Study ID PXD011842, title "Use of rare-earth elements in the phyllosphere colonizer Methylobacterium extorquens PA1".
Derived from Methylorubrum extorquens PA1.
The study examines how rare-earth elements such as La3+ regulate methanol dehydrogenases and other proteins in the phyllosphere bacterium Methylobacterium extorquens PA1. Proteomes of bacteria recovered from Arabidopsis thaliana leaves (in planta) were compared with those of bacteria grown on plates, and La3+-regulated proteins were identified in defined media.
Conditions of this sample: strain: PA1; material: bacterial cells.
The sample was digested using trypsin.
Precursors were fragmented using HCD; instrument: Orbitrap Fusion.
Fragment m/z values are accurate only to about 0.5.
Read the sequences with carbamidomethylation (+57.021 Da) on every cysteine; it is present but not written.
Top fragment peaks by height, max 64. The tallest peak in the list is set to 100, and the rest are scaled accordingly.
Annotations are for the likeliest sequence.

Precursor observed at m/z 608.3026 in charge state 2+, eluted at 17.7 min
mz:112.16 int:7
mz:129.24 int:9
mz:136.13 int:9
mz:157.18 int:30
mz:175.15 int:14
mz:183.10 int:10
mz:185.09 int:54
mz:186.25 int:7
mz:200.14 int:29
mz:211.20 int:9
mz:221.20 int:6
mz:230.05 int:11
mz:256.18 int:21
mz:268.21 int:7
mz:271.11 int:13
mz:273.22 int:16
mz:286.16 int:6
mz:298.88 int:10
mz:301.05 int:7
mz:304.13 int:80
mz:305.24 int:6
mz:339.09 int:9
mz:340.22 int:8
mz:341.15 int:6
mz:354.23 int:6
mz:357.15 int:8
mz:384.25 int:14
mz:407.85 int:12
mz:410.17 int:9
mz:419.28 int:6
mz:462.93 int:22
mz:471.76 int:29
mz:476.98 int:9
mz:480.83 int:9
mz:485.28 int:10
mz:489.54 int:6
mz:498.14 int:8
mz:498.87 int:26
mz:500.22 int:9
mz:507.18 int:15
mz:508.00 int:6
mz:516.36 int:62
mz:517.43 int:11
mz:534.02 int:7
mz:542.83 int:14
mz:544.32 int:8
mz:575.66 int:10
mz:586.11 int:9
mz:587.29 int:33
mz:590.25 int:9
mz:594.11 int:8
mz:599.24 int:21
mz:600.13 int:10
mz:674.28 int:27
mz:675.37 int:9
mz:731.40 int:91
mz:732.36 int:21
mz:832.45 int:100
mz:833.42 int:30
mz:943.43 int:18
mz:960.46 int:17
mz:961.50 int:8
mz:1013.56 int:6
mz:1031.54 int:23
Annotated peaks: 175.15 y1 +R | 304.13 y2 +E | 419.28 y3 +D | 516.36 y4 +P | 587.29 y5 +A | 674.28 y6 +S | 731.40 y7 +G | 832.45 y8 +T | 960.46 y9 +Q | 480.83 y9^2 | 1031.54 y10 +A | 185.09 b2 +LA | 256.18 b3 +A | 384.25 b4 +Q | 485.28 b5 +T | 286.16 y2-H2O | 357.15 y7-H2O^2 | 943.43 y9-NH3 | 157.18 a2 | 599.24 precursor-H2O^2 | 517.43 y4+i | 675.37 y6+i | 732.36 y7+i | 833.42 y8+i | 961.50 y9+i
Candidate sequences:
#1 LAAQTGSAPDER, 99%
Calculated monoisotopic mass: 1214.5891 Da; Precursor mass error: +1.2 ppm; Bond coverage: 10 of 11; Taxon: Methylorubrum extorquens; Order taken from the database: L1-A2